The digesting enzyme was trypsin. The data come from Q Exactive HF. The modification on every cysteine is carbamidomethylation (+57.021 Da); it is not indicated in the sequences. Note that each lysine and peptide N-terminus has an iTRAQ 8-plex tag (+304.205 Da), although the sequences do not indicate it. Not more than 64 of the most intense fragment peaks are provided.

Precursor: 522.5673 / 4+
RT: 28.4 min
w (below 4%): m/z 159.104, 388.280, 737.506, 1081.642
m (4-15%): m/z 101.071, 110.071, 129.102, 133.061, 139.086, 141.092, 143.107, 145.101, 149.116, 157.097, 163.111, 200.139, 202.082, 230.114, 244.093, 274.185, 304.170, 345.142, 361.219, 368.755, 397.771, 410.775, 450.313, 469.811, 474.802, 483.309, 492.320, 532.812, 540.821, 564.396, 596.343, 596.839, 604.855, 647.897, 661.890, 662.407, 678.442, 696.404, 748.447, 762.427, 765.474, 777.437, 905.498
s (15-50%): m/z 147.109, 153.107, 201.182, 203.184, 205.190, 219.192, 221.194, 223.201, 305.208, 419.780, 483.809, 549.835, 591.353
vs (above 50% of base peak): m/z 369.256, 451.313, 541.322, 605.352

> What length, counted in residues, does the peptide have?
10 amino acid residues.

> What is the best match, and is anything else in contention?
KTQDQISNIK
Certainty: 99%
Not ruled out: none

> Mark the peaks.
101.07 -> imm Q, 202.08 -> int SN, 305.21 -> tag ion, 369.26 -> b1++, 410.78 -> b2-H2O++, 419.78 -> b2++, 451.31 -> y1, 474.80 -> b3-H2O++, 483.81 -> b3++, 532.81 -> b4-NH3++, 541.32 -> b4++, 564.40 -> y2, 596.34 -> b5-H2O++, 596.84 -> b5-NH3++, 605.35 -> b5++, 661.89 -> b6++, 678.44 -> y3, 696.40 -> b7-H2O++, 737.51 -> b1, 748.45 -> y4-NH3, 762.43 -> b8++, 765.47 -> y4, 1081.64 -> b4